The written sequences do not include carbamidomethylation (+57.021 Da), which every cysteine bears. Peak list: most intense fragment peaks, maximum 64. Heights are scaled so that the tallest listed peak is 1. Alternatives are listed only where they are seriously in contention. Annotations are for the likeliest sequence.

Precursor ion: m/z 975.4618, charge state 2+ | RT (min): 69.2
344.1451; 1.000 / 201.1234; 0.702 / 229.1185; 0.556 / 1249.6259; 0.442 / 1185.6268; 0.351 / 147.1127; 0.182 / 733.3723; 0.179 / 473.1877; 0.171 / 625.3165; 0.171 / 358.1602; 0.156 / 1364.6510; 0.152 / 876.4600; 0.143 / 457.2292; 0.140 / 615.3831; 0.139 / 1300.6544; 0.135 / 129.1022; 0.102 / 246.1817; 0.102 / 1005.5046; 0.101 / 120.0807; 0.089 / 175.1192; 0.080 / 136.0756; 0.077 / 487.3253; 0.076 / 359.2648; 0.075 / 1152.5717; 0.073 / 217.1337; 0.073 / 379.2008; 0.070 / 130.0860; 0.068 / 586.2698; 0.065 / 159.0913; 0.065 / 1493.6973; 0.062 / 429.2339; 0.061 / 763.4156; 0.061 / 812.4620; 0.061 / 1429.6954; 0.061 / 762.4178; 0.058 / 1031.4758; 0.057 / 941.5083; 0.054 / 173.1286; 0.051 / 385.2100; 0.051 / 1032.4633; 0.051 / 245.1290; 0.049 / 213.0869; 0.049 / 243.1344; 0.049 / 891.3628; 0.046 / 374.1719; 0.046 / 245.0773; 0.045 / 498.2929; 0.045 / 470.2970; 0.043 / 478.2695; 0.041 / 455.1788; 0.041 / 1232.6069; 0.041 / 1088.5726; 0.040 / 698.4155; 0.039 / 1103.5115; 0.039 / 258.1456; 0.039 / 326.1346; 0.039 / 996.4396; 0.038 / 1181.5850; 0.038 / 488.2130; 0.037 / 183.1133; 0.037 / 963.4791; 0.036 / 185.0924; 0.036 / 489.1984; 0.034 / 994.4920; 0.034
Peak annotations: y1 (147.11), y2 (246.18), y3 (359.26), y4 (487.33), y6 (615.38), y7 (762.42), y8 (876.46), y9 (1005.50), y10 (1152.57), y11 (1249.63), y11^2 (625.32), y12 (1364.65), y13 (1493.70), b2 (229.12), b3 (344.15), b4 (457.23), b5 (586.27), y1-H2O (129.10), y1-NH3 (130.09), y4-NH3 (470.30), y7-CH4SO (698.42), y8-CH4SO (812.46), y9-CH4SO (941.51), y10-CH4SO (1088.57), y11-CH4SO (1185.63), y11-NH3 (1232.61), y12-CH4SO (1300.65), y13-CH4SO (1429.70), b3-H2O (326.13), a2 (201.12), a4 (429.23), internal-DP-CO (185.09), internal-DP (213.09), internal-PF-CO (217.13), internal-LE (243.13), internal-ED (245.08), internal-PF (245.13), internal-DLE (358.16), internal-PFE (374.17), internal-DLED (473.19), internal-PFEN (488.21), internal-EDPF (489.20), imm. F (120.08)
Match: DIDLEDPFENM[+15.9949]GAQLVK (secure)
Mods: oxidation on M11; Chemical formula: C84H132N20O31S; Intensity explained: 84%; Taxon: Dehalobacter restrictus

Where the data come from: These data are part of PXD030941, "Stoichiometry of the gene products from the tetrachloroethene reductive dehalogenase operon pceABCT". The specimen is from Dehalobacter restrictus. Proteins were cut into peptides with trypsin. Acquisition: HCD on Orbitrap Exploris 480.